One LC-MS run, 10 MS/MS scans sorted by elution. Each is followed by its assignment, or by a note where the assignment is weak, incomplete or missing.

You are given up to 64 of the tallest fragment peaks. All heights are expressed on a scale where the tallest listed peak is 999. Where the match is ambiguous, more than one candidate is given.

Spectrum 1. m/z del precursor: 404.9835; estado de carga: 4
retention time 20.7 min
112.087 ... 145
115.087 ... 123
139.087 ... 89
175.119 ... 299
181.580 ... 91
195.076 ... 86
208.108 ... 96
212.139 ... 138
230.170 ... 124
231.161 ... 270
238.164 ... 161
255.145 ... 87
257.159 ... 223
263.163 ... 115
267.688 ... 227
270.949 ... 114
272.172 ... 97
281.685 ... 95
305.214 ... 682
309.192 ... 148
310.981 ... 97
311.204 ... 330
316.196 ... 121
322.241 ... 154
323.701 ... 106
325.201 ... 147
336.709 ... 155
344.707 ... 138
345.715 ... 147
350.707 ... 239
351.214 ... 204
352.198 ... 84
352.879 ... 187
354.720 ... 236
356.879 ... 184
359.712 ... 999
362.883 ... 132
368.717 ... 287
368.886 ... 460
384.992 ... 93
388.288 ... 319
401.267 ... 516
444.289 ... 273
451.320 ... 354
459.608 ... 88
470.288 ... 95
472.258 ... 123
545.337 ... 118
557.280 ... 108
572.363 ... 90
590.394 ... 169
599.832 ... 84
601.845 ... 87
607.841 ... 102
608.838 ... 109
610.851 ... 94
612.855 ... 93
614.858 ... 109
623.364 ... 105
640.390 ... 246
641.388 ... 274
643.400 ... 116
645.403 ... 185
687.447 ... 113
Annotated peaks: imm. R-NH3 (112.087), b1^2+ (231.161), b2^2+ (281.685), intact tag (305.214), b3-H2O^2+ (316.196), b3^2+ (325.201), internal-PPR (351.214), b4-H3PO4^2+ (359.712), y4^2+ (401.267), y1 (451.320), b2-NH3 (545.337), y2-NH3 (590.394), y3-NH3 (687.447)
Likeliest peptide: [TMTpro]-RTSS[Phospho]PPRK[TMTpro]
Conf.: likely
Other possibilities: [TMTpro]-RTS[Phospho]SPPRK[TMTpro] [long shot]
Localization is not certain.

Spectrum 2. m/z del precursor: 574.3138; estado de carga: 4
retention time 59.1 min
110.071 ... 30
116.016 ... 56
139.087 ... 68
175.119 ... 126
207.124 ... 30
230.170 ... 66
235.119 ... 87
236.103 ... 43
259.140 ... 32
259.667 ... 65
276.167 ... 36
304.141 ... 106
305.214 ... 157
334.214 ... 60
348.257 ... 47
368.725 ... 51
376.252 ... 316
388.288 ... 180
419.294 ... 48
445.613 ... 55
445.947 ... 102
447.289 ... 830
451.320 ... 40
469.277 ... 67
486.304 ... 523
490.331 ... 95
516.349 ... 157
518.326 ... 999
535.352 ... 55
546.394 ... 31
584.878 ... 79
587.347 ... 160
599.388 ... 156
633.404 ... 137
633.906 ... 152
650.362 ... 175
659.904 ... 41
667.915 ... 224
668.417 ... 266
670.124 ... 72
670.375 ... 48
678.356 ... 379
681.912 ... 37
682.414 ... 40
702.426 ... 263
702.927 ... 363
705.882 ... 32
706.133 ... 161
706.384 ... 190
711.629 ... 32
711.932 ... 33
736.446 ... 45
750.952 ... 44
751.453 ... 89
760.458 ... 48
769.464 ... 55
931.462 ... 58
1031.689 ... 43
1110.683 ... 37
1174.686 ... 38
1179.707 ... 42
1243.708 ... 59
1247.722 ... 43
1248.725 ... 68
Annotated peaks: imm. H (110.071), y1 (175.119), internal-PH-CO (207.124), internal-PH (235.119), y2-NH3 (259.140), y2 (276.167), intact tag (305.214), a1 (348.257), b1 (376.252), a2 (419.294), b2 (447.289), y4-NH3 (469.277), y4 (486.304), a3 (490.331), y6^2+ (516.349), b3 (518.326), internal-K[TMTpro]I (546.394), y7^2+ (584.878), y5 (599.388), y8^2+ (633.404), y8^2+ iso1 (633.906), a4 (650.362), y9-H3PO4^2+ (667.915), y9-H3PO4^2+ iso1 (668.417), b4 (678.356), b7-H3PO4 (931.462), y6 (1031.689)
Likeliest peptide: [TMTpro]-AAAC[Carbamidomethyl]PSS[Phospho]PHK[TMTpro]IPLTR
Conf.: very likely

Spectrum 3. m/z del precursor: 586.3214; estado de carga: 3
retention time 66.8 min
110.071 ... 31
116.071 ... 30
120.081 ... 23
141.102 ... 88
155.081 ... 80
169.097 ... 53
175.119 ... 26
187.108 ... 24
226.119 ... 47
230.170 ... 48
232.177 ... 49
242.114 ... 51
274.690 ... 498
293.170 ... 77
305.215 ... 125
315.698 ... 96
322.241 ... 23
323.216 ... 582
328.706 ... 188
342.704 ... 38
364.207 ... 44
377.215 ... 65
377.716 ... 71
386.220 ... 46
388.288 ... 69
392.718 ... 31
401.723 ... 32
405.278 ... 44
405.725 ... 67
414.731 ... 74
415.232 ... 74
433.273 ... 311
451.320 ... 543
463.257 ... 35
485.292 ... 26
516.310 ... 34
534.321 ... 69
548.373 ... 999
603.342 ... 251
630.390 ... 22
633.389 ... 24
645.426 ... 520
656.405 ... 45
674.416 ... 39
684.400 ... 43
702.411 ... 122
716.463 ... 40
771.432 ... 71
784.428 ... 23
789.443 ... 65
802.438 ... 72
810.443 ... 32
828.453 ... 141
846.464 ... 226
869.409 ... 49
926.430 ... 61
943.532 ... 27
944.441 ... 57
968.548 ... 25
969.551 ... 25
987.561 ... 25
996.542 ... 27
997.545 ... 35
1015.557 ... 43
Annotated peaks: internal-PA-CO (141.102), internal-GP (155.081), internal-PA (169.097), internal-VS (187.108), internal-GPA (226.119), internal-SGP (242.114), y2^2+ (274.690), intact tag (305.215), y3^2+ (323.216), a1 (405.278), b1 (433.273), y1 (451.320), b2-H2O (516.310), b2 (534.321), y2 (548.373), b3-H3PO4 (603.342), y3 (645.426), b4-H3PO4 (702.411), y4 (716.463), b5-H3PO4 (789.443), b6-H3PO4 (846.464), b5-H2O (869.409), b6-H2O (926.430), b6 (944.441)
Likeliest peptide: [TMTpro]-QTS[Phospho]VSGPAPPK[TMTpro]
Conf.: very likely

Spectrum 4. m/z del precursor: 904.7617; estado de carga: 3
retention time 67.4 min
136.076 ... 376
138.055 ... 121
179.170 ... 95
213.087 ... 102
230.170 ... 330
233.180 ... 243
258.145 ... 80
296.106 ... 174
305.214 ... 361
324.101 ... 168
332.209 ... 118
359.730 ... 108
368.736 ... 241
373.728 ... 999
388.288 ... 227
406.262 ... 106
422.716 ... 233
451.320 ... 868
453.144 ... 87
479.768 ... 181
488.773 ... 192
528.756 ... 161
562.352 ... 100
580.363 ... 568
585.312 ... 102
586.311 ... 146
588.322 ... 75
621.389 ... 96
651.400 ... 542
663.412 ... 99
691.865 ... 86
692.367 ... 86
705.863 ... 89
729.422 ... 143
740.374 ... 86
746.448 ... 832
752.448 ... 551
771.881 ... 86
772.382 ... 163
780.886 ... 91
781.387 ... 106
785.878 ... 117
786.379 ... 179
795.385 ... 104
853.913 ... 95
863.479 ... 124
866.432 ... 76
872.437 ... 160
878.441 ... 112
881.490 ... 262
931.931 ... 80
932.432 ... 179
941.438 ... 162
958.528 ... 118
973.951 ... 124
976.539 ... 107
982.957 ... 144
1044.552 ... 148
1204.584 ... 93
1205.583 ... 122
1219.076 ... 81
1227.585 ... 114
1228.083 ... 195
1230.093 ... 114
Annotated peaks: imm. Y (136.076), internal-PD (213.087), internal-YC[Carbamidomethyl]-CO (296.106), intact tag (305.214), internal-YC[Carbamidomethyl] (324.101), b3^2+ (332.209), b4-H3PO4^2+ (373.728), b1 (406.262), b4^2+ (422.716), y1 (451.320), internal-C[Carbamidomethyl]YE (453.144), b6-H3PO4^2+ (479.768), b6^2+ (528.756), y2-H2O (562.352), y2 (580.363), y3 (651.400), b3 (663.412), b10-H3PO4^2+ (705.863), b4-H3PO4 (746.448), y4 (752.448), b11-H3PO4^2+ (785.878), b11-H3PO4^2+ iso1 (786.379), y5-H2O (863.479), y5 (881.490), b13-H3PO4^2+ (931.931), b6-H3PO4 (958.528), y6 (1044.552), y7 (1204.584), y7 iso1 (1205.583)
Likeliest peptide: [TMTpro]-TTRT[Phospho]PDTSTYC[Carbamidomethyl]YETAEK[TMTpro]
Conf.: near certain

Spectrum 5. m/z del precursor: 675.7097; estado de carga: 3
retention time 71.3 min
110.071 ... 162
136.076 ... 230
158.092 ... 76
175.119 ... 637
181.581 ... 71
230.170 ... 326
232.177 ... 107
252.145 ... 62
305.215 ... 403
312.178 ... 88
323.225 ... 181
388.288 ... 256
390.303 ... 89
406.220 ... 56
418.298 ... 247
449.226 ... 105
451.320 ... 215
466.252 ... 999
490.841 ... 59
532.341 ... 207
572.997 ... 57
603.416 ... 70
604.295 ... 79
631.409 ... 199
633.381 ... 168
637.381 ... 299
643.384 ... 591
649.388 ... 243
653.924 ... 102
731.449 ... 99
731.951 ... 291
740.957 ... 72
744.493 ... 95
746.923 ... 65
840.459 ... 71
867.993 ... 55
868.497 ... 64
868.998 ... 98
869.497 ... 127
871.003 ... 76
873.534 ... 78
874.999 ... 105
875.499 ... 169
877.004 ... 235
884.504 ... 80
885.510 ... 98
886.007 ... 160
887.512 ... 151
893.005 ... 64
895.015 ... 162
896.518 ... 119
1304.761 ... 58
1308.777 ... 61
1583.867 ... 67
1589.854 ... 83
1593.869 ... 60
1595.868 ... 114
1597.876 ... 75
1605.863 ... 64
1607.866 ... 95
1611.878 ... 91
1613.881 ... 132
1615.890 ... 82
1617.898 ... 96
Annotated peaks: imm. H (110.071), y1-NH3 (158.092), y1 (175.119), intact tag (305.215), y2 (312.178), a1 (390.303), b1 (418.298), y4-NH3 (449.226), y4 (466.252), b2 (532.341), a3 (603.416), b3 (631.409), internal-EK[TMTpro]S (649.388), b8-H3PO4^2+ (731.449), b4 (744.493), b5 (873.534)
Likeliest peptide: [TMTpro]-LNVLEK[TMTpro]SS[Phospho]PGHR
Conf.: very likely
Other possibilities: [TMTpro]-LNVLEK[TMTpro]S[Phospho]SPGHR [long shot]
Localization is not certain.

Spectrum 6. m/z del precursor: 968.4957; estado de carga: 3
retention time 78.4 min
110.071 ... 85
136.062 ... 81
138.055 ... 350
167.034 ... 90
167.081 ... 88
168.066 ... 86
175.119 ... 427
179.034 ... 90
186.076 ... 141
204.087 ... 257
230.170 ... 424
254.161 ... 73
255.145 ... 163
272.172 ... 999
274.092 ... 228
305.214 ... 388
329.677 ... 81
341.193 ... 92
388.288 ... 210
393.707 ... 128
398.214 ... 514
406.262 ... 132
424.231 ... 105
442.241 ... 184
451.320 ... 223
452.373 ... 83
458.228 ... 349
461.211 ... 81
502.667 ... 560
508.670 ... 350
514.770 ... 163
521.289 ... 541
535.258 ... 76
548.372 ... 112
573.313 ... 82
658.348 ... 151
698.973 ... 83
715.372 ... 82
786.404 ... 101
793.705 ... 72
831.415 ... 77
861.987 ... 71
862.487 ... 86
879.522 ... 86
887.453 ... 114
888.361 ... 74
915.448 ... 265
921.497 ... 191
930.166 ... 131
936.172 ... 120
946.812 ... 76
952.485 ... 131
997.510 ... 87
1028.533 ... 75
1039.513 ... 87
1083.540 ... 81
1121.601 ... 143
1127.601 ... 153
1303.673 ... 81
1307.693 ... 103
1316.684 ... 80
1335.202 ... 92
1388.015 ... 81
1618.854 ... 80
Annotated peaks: imm. H (110.071), y1 (175.119), y2-H2O (254.161), y2-NH3 (255.145), y2 (272.172), intact tag (305.214), b3^2+ (329.677), y3-H3PO4 (341.193), b5^2+ (393.707), b1 (406.262), y4-H3PO4 (442.241), b6^2+ (458.228), b7^2+ (514.770), b2 (521.289), b3 (658.348), b4 (715.372), b5 (786.404), b10^2+ (861.987), b10^2+ iso1 (862.487), a6 (887.453), b6 (915.448), b7 (1028.533), y11-H3PO4 (1083.540), b8 (1127.601)
Likeliest peptide: [TMTpro]-TDHGAEIVYK[TMTpro]SPVVSGDTS[Phospho]PR
Conf.: near certain

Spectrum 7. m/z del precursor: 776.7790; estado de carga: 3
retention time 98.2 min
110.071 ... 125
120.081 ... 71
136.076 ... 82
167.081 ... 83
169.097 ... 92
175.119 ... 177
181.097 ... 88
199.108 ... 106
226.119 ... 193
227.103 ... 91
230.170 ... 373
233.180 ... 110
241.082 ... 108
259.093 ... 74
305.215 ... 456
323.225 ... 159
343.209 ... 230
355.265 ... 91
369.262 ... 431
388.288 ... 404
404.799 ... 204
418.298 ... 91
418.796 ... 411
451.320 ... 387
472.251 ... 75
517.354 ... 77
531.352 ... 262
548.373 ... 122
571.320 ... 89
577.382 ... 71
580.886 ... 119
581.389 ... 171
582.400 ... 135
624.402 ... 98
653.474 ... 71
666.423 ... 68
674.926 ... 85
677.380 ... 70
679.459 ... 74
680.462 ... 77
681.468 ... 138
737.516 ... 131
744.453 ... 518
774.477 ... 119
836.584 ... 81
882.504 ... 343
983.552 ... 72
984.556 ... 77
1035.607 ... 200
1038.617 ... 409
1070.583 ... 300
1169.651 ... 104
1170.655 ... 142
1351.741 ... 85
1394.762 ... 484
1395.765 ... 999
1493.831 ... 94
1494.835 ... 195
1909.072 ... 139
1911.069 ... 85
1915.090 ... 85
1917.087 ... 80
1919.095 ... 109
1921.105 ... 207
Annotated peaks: y1 (175.119), intact tag (305.215), y3-H3PO4 (343.209), b1^2+ (369.262), b2^2+ (418.796), y4-H3PO4 (472.251), b4^2+ (531.352), y5-H3PO4 (571.320), b5^2+ (580.886), b5^2+ iso1 (581.389), b6^2+ (624.402), b7^2+ (674.926), b1 (737.516), b2 (836.584), y8-H3PO4 (882.504), y9-H3PO4 (983.552), y9-H3PO4 iso1 (984.556), y10-H3PO4 (1070.583), y11-H3PO4 (1169.651), y11-H3PO4 iso1 (1170.655), y13-H3PO4 (1394.762), y14-H3PO4 (1493.831)
Likeliest peptide: [TMTpro]-K[TMTpro]VPQVSTPTLVEVS[Phospho]R
Conf.: near certain

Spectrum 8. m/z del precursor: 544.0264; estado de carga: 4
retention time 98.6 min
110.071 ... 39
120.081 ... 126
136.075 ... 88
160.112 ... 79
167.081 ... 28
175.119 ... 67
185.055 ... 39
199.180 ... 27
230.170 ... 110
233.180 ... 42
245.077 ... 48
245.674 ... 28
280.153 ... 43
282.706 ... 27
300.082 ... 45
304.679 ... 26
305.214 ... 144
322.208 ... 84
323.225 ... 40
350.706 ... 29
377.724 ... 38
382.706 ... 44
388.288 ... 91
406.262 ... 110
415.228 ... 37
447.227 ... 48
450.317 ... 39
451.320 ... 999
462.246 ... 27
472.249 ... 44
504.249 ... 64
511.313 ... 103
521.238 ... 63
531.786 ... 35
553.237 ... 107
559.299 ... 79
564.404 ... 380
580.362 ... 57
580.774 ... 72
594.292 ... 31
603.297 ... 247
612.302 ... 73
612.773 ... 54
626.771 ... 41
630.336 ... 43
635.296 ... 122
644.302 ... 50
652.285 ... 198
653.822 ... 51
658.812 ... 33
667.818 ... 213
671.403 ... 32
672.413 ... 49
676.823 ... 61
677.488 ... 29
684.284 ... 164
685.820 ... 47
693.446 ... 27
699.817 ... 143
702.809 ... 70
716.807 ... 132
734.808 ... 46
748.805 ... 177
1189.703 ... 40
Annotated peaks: imm. F (120.081), internal-DE (245.077), y2^2+ (282.706), b2^2+ (304.679), intact tag (305.214), b4-H3PO4^2+ (382.706), b5-H3PO4^2+ (447.227), y1 (451.320), b6-H3PO4^2+ (504.249), b6^2+ (553.237), y2 (564.404), b7^2+ (626.771), b8-H3PO4^2+ (635.296), y3 (677.488), b8^2+ (684.284), b9-H3PO4^2+ (699.817), b9^2+ (748.805)
Likeliest peptide: [TMTpro]-M[Oxidation]RSS[Phospho]ENFDELLK[TMTpro]
Conf.: toss-up
Other possibilities: [TMTpro]-M[Oxidation]RS[Phospho]SENFDELLK[TMTpro] [toss-up]
Localization is not certain.

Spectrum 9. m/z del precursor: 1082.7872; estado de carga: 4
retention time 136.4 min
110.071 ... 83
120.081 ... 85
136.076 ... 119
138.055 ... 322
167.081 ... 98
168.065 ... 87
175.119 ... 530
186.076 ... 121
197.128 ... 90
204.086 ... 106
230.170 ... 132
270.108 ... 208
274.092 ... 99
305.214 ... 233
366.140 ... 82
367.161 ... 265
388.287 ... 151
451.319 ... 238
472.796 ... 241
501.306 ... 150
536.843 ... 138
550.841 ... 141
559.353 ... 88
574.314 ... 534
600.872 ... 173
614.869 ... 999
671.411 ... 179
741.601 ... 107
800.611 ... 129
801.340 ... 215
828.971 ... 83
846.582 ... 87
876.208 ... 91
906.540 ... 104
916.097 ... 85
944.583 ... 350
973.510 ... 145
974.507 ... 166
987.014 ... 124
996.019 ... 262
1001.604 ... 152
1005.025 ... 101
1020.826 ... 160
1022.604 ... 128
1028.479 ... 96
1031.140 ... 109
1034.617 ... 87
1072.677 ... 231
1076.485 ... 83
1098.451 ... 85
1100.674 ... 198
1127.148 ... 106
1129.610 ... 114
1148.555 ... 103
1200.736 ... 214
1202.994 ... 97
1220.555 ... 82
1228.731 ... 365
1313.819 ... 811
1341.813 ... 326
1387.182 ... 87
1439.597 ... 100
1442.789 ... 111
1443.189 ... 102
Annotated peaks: imm. F (120.081), imm. Y (136.076), y1 (175.119), internal-PGD (270.108), intact tag (305.214), internal-PPGD (367.161), b6^2+ (472.796), b7^2+ (501.306), b8^2+ (550.841), y10^2+ (574.314), b9^2+ (614.869), b10^2+ (671.411), b6 (944.583), y19-H3PO4^2+ (996.019), b7 (1001.604), a8 (1072.677), b8 (1100.674), y10-H2O (1129.610), a9 (1200.736), y22-H2O^2+ (1220.555), b9 (1228.731), a10 (1313.819), b10 (1341.813)
Likeliest peptide: [TMTpro]-RVVLGDGVQLPPGDYSTT[Phospho]PGGTLFSTT[Phospho]PGGTRIIYDR
Conf.: long shot
Other possibilities: [TMTpro]-RVVLGDGVQLPPGDYS[Phospho]TTPGGTLFSTT[Phospho]PGGTRIIYDR [long shot]
Localization is not certain.

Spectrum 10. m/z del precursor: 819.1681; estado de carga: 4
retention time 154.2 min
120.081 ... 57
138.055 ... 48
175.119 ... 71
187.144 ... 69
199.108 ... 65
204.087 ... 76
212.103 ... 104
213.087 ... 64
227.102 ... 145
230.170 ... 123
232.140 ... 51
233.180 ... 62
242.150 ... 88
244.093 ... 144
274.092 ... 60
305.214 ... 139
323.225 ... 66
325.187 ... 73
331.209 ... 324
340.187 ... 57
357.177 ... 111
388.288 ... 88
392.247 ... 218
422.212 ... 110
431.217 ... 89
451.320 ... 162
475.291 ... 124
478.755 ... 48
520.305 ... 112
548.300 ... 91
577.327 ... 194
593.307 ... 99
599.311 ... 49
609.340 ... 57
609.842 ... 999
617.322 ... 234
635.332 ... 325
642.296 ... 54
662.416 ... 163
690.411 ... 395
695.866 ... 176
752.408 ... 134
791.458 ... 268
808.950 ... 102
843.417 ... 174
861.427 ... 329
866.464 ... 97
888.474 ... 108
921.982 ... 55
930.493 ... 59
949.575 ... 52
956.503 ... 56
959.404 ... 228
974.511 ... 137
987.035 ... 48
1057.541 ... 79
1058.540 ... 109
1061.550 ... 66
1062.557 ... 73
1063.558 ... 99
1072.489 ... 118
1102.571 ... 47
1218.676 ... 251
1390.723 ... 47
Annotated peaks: y1 (175.119), internal-PE-CO (199.108), internal-DP (213.087), internal-PE (227.102), y2 (232.140), internal-LQ (242.150), internal-QD (244.093), intact tag (305.214), y3 (331.209), internal-PEL (340.187), internal-LQD (357.177), b1 (392.247), y6^2+ (475.291), b3-H2O (548.300), y9^2+ (609.842), b4-H3PO4 (635.332), y11^2+ (695.866), y12^2+ (752.408), y13^2+ (808.950), b6-H3PO4 (861.427), y14^2+ (866.464), internal-PGDK[TMTpro]AD (888.474), y15-NH3^2+ (921.982), y15^2+ (930.493), y6 (949.575), b6 (959.404), b7-H3PO4 (974.511), y16^2+ (987.035), b7 (1072.489), b8-H3PO4 (1102.571), y9 (1218.676), y11 (1390.723)
Likeliest peptide: [TMTpro]-SSSS[Phospho]PELQTLQDILGDPGDK[TMTpro]ADVGR
Conf.: toss-up
Other possibilities: [TMTpro]-SSS[Phospho]SPELQTLQDILGDPGDK[TMTpro]ADVGR [long shot]; [TMTpro]-SS[Phospho]SSPELQTLQDILGDPGDK[TMTpro]ADVGR [long shot]
Localization is not certain.

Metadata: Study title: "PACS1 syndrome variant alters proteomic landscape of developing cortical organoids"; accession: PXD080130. Sample organism: Homo sapiens. Experimental condition: material: cortical organoids. Digestion: trypsin. Setup: Orbitrap Fusion Lumos, HCD.